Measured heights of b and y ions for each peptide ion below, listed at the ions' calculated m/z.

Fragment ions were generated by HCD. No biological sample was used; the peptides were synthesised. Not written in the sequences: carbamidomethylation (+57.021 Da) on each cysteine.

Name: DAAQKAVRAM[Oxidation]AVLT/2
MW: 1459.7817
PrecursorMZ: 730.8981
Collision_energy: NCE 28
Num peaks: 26
120.066 1 y1+
187.071 14 b2+
233.150 14 y2+
258.108 16 b3+
386.167 12 b4+
514.262 3 b5+
529.774 11 b10++
538.318 2 y10++
565.293 37 b11++
585.299 9 b6+
602.348 4 y11++
614.827 100 b12++
637.866 7 y12++
671.369 84 b13++
673.385 11 y13++
684.367 7 b7+
777.429 8 y7+
840.469 5 b8+
876.497 7 y8+
911.506 2 b9+
947.534 17 y9+
1058.541 2 b10+
1075.629 9 y10+
1129.578 2 b11+
1203.688 2 y11+
1228.647 6 b12+

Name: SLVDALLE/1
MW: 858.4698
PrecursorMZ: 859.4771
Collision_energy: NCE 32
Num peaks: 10
148.060 2 y1+
201.123 46 b2+
261.145 25 y2+
300.192 16 b3+
374.229 3 y3+
415.219 36 b4+
445.266 2 y4+
486.256 100 b5+
599.340 49 b6+
712.424 8 b7+

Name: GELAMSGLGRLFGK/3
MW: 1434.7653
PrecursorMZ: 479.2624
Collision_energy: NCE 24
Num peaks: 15
147.113 3 y1+
187.071 29 b2+
204.134 3 y2+
300.155 13 b3+
351.203 3 y3+
371.193 4 b4+
424.261 6 y8++
467.777 27 y9++
533.297 64 y10++
568.816 97 y11++
625.358 100 y12++
677.409 5 y6+
847.515 4 y8+
934.547 9 y9+
1065.587 2 y10+